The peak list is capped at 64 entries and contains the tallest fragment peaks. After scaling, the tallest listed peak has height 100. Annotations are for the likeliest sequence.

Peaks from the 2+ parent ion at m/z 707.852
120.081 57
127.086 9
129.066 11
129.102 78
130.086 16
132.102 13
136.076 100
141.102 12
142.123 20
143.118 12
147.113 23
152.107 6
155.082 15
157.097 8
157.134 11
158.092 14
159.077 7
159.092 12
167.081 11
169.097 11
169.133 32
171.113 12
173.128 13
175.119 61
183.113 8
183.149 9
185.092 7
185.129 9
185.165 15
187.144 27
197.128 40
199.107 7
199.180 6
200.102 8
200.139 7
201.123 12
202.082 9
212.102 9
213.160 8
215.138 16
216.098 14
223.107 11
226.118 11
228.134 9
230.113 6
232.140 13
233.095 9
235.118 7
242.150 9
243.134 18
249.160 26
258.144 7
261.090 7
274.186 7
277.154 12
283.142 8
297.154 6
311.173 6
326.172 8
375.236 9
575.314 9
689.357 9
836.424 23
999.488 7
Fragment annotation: y1 (175.119); y2 (274.186); y3 (375.236); y5 (575.314); y6 (689.357); y7 (836.424); y8 (999.488); b2 (215.138); y1-NH3 (158.092); b2-H2O (197.128); b3-H2O (311.173); a2 (187.144); imm. F (120.081); imm. Y (136.076)
Match: ITNSYFNAETVR 99%
PTMs: none
Calculated monoisotopic mass: 1413.6888 Da
Share of listed intensity explained: 38%
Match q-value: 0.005
From protein: Putative short-chain dehydrogenase/reductase SDR (BN381_210100, R4YYK4)
Residues: 240-251
Measured neutral mass: 1413.689 Da
Cleavage: one end was not made by the enzyme

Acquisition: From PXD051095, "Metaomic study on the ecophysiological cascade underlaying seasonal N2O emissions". Sample details: organism: wastewater treatment plant microbial community; extract: total protein, tryptic peptides. Digested with trypsin. Acquisition details: instrument Q Exactive Plus, fragmentation HCD.